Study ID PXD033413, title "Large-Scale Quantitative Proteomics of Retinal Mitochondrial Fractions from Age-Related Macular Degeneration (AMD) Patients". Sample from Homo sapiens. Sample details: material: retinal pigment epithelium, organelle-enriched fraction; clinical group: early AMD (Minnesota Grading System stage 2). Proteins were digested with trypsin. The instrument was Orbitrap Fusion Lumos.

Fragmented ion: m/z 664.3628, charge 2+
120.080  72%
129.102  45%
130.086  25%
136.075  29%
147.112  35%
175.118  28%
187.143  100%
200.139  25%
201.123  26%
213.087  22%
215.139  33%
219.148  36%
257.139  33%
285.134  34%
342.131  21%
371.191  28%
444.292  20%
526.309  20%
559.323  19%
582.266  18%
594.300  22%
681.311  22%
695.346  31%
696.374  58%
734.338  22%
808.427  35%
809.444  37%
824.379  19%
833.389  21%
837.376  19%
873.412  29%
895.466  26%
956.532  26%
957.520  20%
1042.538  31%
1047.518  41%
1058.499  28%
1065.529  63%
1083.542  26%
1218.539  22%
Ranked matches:
  TISQHQISTSII (prob. 0.75)
Explained peaks:
| m/z | ion |
|---|---|
| 187.143 | a2 |
| 215.139 | b2 |
| 695.346 | b6 |
| 808.427 | b7 |
| 895.466 | b8 |
| 1065.529 | b10-H2O |
| 1083.542 | b10 |